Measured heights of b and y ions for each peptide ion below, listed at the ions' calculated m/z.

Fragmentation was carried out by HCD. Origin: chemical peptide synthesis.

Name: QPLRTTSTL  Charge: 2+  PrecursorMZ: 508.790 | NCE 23
    132.102 92 = y1
    226.119 1 = b2
    233.150 100 = y2
    320.182 22 = y3
    339.203 2 = b3
    421.229 7 = y4
    443.243 17 = b8^2
    444.761 9 = y8^2
    495.304 1 = b4
    522.277 8 = y5
    678.378 19 = y6
    697.399 2 = b6
    784.431 4 = b7
    791.462 13 = y7
    885.479 5 = b8
    888.515 5 = y8

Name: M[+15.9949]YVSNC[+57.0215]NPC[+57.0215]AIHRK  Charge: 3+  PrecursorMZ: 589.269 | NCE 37
    147.113 26 = y1
    303.214 26 = y2
    311.106 44 = b2
    392.716 8 = y6^2
    410.174 21 = b3
    440.273 31 = y3
    441.242 37 = y7^2
    553.357 20 = y4
    624.394 40 = y5
    635.301 10 = y10^2
    678.817 23 = y11^2
    728.351 9 = y12^2
    784.425 23 = y6
    881.477 100 = y7
    995.520 17 = y8
    1155.551 10 = y9

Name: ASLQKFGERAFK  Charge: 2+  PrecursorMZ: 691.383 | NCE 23
    147.113 25 = y1
    159.076 7 = b2
    294.181 17 = y2
    400.219 42 = b4
    491.777 17 = y8^2
    521.319 27 = y4
    528.314 14 = b5
    555.806 42 = y9^2
    612.348 57 = y10^2
    618.330 79 = b11^2
    655.864 25 = y11^2
    675.382 30 = b6
    707.383 70 = y6
    854.452 100 = y7
    861.446 12 = b8
    982.547 43 = y8
    1088.585 18 = b10

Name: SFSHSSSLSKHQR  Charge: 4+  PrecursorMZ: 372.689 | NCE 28
    175.119 41 = y1
    220.622 30 = y3^2
    303.178 7 = y2
    328.185 21 = y5^2
    389.539 43 = y10^3
    418.550 100 = y11^3
    428.243 8 = y7^2
    440.236 51 = y3
    467.573 47 = y12^3
    471.759 23 = y8^2
    515.275 66 = y9^2
    568.331 7 = y4
    583.805 6 = y10^2
    655.363 16 = y5

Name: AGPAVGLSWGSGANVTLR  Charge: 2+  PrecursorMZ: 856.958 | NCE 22
    175.119 12 = y1
    288.203 9 = y2
    297.156 34 = b4
    389.251 14 = y3
    396.224 66 = b5
    453.246 18 = b6
    566.330 53 = b7
    653.362 32 = b8
    730.421 21 = y7
    792.928 73 = y16^2
    817.453 23 = y8
    821.439 35 = y17^2
    839.441 40 = b9
    874.474 99 = y9
    1060.553 65 = y10
    1147.585 79 = y11
    1260.670 21 = y12
    1317.691 100 = y13
    1324.664 17 = b15
    1416.759 17 = y14

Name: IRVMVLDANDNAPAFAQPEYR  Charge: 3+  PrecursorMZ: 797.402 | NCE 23
    175.119 2 = y1
    270.192 1 = b2
    282.642 1 = y4^2
    338.182 5 = y2
    346.672 1 = y5^2
    369.261 1 = b3
    414.244 1 = b7^2
    449.763 1 = b8^2
    455.725 2 = y7^2
    467.225 1 = y3
    500.301 2 = b4
    506.784 2 = b9^2
    539.769 100 = y9^2
    564.278 44 = y4
    575.288 8 = y10^2
    599.370 5 = b5
    621.319 14 = b11^2
    632.309 1 = y11^2
    656.838 56 = b12^2
    689.823 1 = y12^2
    692.336 12 = y5
    705.364 2 = b13^2
    712.454 5 = b6
    740.882 5 = b14^2
    763.373 17 = y6
    782.363 1 = y14^2
    814.417 4 = b15^2
    827.481 5 = b7
    849.935 4 = b16^2
    898.518 4 = b8
    910.442 12 = y7
    913.965 4 = b17^2
    981.479 7 = y8
    1012.561 2 = b9
    1078.532 55 = y9
    1127.588 3 = b10
    1149.569 3 = y10
    1241.631 3 = b11
    1263.612 1 = y11
    1312.668 26 = b12
    1480.758 1 = b14
    1698.863 1 = b16

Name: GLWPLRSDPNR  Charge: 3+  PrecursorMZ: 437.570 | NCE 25
    171.113 6 = b2
    175.119 3 = y1
    357.192 2 = b3
    372.691 1 = y6^2
    386.215 32 = y3
    429.233 4 = y7^2
    477.759 100 = y8^2
    570.799 65 = y9^2
    627.341 1 = y10^2

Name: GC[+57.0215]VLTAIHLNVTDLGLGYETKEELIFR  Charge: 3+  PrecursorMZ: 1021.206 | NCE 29
    175.119 76 = y1
    218.059 83 = b2
    317.128 100 = b3
    322.187 28 = y2
    430.212 25 = b4
    435.271 23 = y3
    518.295 17 = y8^2
    531.260 17 = b5
    602.297 40 = b6
    664.348 22 = y10^2
    677.398 25 = y5
    692.859 31 = y11^2
    715.381 23 = b7
    749.401 24 = y12^2
    777.912 20 = y13^2
    806.441 48 = y6
    834.454 49 = y14^2
    852.440 50 = b8
    891.967 17 = y15^2
    942.491 21 = y16^2
    949.496 26 = b18^2
    992.025 16 = y17^2
    1035.583 67 = y8
    1049.047 24 = y18^2
    1079.567 33 = b10
    1105.589 26 = y19^2
    1164.626 64 = y9
    1174.118 47 = y20^2
    1230.660 22 = y21^2
    1316.703 36 = y23^2
    1327.689 24 = y10
    1384.711 66 = y11
    1394.710 24 = b13
    1497.795 22 = y12
    1554.816 43 = y13